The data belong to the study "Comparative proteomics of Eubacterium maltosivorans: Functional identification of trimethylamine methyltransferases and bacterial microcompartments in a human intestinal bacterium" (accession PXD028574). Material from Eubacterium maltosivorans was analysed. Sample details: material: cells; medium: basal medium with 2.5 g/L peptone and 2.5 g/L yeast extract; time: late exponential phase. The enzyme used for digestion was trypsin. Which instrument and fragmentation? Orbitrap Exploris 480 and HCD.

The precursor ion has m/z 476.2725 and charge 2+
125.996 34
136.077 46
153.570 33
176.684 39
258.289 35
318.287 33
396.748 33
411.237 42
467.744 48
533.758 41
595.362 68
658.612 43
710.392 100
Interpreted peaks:
710.39 y6
595.36 y5
Matches: {"GAIDAIVHR": 0.90}
PTMs: none | Elemental formula: C41H70N14O12 | Precursor error: +0.7 ppm | Protein match: Acetyl-coenzyme A carboxylase carboxyl transferase subunit beta (accD, A0A4P9C3Z4) | Organism: Eubacterium maltosivorans | Precursor neutral mass: 950.530 Da | Order not shown by the fragments: G1-I3, A5-R9